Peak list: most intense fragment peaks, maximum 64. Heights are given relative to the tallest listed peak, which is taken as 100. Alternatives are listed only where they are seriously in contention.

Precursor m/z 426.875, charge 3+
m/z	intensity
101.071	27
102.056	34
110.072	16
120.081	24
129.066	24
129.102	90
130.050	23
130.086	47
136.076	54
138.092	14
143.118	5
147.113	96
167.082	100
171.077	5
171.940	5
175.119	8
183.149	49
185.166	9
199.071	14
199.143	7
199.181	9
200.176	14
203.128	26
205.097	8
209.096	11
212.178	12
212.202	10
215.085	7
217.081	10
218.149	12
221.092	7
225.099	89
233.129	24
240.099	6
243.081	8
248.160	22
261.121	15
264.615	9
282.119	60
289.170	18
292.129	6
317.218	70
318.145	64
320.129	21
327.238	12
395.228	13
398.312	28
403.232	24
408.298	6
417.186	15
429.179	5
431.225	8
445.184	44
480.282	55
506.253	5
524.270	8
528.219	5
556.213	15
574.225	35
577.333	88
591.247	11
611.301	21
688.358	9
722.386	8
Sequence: SHGYEQPYGIK (confidence 99%)
Modifications: none
Chemical formula: C58H83N15O18
Explained intensity: 60%
Bond coverage: 8 of 10
Species: Bacillus subtilis
Observed mass: 1277.603 Da
Order not fixed by the main ion series: S1-H2, G9-I10
Ions assigned: 101.071 imm Q; 102.056 imm E; 110.072 imm H; 129.102 y_1-H2O; 130.086 y_1-NH3; 136.076 imm Y; 147.113 y_1; 221.092 int(GY); 225.099 b_2; 233.129 int(PY-CO); 261.121 int(PY); 282.119 b_3; 289.170 y_5++; 317.218 y_3; 318.145 int(PYG); 417.186 a_4; 445.184 b_4; 480.282 y_4; 556.213 b_5-H2O; 574.225 b_5; 577.333 y_5

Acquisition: This one is from Bacillus subtilis subsp. subtilis str. 168. The sample: strain: 168. Peptides were produced with trypsin as the protease. The spectra were recorded on Q Exactive.